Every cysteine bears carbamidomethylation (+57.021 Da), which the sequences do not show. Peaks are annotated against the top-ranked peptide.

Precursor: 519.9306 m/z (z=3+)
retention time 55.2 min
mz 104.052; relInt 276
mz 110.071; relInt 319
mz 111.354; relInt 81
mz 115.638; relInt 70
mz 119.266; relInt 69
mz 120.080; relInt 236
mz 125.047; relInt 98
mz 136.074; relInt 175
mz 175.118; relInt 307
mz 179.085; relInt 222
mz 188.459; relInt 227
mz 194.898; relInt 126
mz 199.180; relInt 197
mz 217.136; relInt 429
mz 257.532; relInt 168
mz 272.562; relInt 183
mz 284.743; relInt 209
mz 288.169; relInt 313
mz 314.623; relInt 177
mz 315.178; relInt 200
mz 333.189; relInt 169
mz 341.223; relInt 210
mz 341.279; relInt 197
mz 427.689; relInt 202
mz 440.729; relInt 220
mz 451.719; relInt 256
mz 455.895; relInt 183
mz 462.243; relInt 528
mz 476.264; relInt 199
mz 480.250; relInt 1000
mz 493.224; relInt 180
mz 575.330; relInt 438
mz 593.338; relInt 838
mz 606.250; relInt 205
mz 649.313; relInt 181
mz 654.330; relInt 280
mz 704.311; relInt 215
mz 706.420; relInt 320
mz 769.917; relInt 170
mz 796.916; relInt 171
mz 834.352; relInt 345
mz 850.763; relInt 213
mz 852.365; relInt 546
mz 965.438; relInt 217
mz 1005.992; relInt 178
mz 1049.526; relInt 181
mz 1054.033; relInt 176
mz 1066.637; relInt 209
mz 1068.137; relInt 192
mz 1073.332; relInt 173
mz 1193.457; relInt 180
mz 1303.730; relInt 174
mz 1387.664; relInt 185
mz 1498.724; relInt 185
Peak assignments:
104.052,imm M
120.080,imm F
136.074,imm Y
175.118,y1
217.136,a2
288.169,y5-H2O++
315.178,y3-H2O
333.189,y3
462.243,y4-H2O
480.250,y4
493.224,internal LTYD
575.330,y5-H2O
593.338,y5
606.250,b5-H2O
706.420,y6
834.352,b7-H2O
852.365,b7
965.438,b8
1049.526,y9
Leading candidate: MLTYDPMLLFTGR
Assignment confidence: confident, 99%
Alternative assignments: none found
PTMs: none; Molecular formula: C71H112N16O19S2; Theoretical neutral mass: 1556.7731 Da; Mass error: -2.0 ppm; Matched intensity: 52%; Measured neutral mass: 1556.770 Da

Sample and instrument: The sample: run type: standard. Peptides were fragmented with HCD. No biological sample was used; the peptides were synthesised.